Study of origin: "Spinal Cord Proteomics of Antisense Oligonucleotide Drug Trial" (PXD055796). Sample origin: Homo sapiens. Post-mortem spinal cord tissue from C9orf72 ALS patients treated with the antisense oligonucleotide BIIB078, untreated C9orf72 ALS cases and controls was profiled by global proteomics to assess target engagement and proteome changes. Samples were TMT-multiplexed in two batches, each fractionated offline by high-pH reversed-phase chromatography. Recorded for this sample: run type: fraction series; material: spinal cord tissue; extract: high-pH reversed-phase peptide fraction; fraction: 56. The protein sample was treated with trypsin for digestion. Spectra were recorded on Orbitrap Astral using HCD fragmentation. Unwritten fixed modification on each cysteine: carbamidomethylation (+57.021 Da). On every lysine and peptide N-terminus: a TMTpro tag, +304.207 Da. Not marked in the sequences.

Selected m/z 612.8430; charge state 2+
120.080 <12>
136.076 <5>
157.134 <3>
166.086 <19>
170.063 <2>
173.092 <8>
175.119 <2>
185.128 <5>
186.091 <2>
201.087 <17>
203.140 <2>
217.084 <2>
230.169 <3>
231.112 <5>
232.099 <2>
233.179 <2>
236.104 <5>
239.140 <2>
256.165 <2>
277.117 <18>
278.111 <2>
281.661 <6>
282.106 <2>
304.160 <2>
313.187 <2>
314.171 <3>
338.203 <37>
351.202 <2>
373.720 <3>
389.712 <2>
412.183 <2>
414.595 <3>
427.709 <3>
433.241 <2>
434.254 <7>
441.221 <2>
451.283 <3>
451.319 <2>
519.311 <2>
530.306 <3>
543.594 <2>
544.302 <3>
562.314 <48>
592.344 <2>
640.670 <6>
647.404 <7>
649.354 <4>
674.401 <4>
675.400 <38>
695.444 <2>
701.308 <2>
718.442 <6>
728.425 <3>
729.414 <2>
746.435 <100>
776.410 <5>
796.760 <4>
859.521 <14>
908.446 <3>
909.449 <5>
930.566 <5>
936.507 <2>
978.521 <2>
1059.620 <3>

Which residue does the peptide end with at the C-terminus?
That is phenylalanine (F).

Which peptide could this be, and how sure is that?
EQLAIAEF
P(correct): 0.99

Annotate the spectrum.
y1 (166.086); b1 (434.254); b2 (562.314); b3 (675.400); b4 (746.435); b5 (859.521); b6 (930.566); y2-H2O (277.117); b2-H2O (544.302); b4-H2O (728.425); b4-NH3 (729.414); a3 (647.404); a4 (718.442); internal LA-CO (157.134); internal AE-CO (173.092); internal LA (185.128); internal AE (201.087); internal AIA (256.165); internal QLA (313.187); internal IAE (314.171); imm(F) (120.080)